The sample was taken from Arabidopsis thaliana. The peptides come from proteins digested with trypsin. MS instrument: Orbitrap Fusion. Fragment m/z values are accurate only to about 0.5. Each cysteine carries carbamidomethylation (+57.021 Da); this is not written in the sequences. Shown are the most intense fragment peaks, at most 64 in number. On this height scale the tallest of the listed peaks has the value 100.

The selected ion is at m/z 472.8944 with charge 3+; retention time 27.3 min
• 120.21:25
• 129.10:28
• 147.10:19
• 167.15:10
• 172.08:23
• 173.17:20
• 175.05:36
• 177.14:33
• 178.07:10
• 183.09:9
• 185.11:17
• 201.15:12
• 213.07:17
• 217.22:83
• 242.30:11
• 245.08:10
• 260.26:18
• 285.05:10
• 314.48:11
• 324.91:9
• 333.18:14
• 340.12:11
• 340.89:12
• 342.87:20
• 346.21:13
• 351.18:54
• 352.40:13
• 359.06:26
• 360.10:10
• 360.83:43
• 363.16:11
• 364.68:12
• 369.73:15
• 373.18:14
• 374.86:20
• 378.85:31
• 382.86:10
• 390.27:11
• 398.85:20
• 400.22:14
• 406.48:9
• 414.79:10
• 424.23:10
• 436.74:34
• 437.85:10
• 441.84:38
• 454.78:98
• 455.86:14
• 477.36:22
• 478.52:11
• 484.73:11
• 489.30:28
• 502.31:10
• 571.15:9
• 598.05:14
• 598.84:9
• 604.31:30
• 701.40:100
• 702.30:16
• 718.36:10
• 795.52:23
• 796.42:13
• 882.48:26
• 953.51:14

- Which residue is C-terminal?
  R, arginine.

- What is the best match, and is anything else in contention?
  GFQMASGGGFSSKR, probability 0.99

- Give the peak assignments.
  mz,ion
441.84,y9++
175.05,y1
177.14,a2
604.31,b6-H2O
882.48,y9
120.21,immonium F
795.52,y8
477.36,y4 or y10++
369.73,y7++
953.51,y10
333.18,b3
796.42,y8 iso1
390.27,y3
340.12,b7++

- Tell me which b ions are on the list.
  b3 and b7.

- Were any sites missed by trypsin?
  1 missed: after K13.

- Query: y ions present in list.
  y1, y3, y7, y8, y9 and y10.

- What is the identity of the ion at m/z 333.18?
  Peak m/z 333.18 -> b3: the first 3 residues (GFQ), charge 1+.